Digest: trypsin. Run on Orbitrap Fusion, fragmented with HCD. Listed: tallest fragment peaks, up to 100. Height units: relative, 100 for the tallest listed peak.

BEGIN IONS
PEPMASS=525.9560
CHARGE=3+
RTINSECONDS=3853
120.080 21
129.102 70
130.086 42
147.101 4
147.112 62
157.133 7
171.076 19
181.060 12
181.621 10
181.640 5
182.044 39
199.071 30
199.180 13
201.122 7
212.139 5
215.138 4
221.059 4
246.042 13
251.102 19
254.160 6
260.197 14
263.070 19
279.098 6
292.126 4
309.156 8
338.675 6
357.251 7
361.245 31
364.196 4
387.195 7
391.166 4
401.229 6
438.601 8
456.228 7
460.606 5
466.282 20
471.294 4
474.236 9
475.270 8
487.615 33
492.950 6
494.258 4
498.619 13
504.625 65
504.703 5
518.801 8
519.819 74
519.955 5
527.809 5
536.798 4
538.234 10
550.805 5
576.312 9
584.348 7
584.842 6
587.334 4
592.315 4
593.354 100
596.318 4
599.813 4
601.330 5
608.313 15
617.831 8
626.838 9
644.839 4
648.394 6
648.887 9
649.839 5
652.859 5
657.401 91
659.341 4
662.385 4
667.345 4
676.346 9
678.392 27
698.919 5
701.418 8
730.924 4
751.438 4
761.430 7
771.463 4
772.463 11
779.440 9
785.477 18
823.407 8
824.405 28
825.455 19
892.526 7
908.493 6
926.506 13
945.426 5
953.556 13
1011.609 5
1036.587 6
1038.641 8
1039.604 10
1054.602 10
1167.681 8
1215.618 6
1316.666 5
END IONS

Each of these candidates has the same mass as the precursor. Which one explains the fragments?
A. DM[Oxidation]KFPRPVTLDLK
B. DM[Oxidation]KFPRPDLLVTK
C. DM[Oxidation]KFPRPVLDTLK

C
In terms of matched b and y ions, the counts are 15 for A, 11 for B and 17 for C.

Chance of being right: 0.99
Peak assignments:
imm F 120.080
y1-H2O 129.102
y1-NH3 130.086
y1 147.112
b2-CH4SO 199.071
internal TL 215.138
internal PR 254.160
y2 260.197
b2 263.070
y3 361.245
b6-H2O++ 387.195
b3 391.166
internal FPR 401.229
y11+++ 438.601
y8++ 471.294
b4-CH4SO 474.236
y12+++ 487.615
b8++ 494.258
parent-CH4SO+++ 504.625
y9++ 519.819
parent-H2O+++ 519.955
b4 538.234
b9++ 550.805
y10-H2O++ 584.348
y10-NH3++ 584.842
y10++ 593.354
b10++ 608.313
y11-H2O++ 648.394
y11-NH3++ 648.887
b11-H2O++ 649.839
y11++ 657.401
internal PRPVLD 678.392
y12-CH4SO++ 698.919
y12++ 730.924
y7 785.477
y10-H2O 1167.681
b10 1215.618
b11 1316.666